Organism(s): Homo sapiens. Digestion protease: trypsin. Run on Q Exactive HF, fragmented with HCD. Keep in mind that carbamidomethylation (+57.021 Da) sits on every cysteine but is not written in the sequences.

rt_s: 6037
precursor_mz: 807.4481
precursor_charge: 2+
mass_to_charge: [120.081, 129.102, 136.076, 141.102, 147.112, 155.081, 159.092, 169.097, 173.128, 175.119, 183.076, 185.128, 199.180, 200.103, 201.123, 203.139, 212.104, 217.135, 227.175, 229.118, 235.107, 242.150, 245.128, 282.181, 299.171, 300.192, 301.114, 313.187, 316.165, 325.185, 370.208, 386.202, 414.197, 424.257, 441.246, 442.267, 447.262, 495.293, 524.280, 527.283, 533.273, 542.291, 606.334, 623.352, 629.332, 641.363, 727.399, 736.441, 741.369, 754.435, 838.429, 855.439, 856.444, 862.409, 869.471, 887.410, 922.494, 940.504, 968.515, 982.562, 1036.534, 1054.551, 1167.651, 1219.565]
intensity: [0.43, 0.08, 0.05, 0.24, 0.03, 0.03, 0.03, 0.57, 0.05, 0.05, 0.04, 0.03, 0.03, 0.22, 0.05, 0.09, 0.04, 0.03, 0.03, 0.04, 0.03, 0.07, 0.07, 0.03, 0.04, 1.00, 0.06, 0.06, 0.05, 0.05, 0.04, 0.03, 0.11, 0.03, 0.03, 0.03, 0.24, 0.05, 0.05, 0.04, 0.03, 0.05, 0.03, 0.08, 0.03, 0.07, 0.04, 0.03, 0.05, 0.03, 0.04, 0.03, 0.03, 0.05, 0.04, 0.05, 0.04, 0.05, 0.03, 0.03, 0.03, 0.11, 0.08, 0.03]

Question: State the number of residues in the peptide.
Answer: A total of 15 residues.

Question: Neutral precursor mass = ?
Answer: The calculation (m/z − 1.00728) × 2 returns 1612.882 Da.

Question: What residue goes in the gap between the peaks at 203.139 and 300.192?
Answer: That is a gap of 97.053, so it matches proline (P) (residue mass 97.053).

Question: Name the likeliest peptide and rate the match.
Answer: AQIQTVIDANIFPAL - 99%

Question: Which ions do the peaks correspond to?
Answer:
y3 300.192
internal PA 169.097
immonium F 120.081
internal PA-CO 141.102
y4 447.262
b2 200.103
b10 1054.551
internal IDAN 414.197
y2 203.139
b6-H2O 623.352
b6 641.363
internal FP 245.128
internal QI 242.150
internal DAN 301.114
b3 313.187
b5 542.291
b9 940.504
internal TV-CO 173.128
internal FPA 316.165
b5-H2O 524.280
internal TV 201.123
b2-NH3 183.076
internal QIQ 370.208
internal ID 229.118
internal ANI 299.171
b9-H2O 922.494
b8 869.471
y2-H2O 185.128
internal FP-CO 217.135
y3-H2O 282.181
internal IQTV 442.267
b10-H2O 1036.534
b7-H2O 736.441
b4 441.246

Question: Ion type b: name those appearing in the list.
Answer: b2, b3, b4, b5, b6, b8, b9 and b10.

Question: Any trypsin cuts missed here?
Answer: Missed cleavages: none.

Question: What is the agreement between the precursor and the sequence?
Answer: Using the theoretical m/z of 807.4485, one obtains an error of -0.5 ppm.

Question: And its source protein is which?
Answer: Importin subunit alpha-5 (KPNA1, P52294), residues 371 to 385.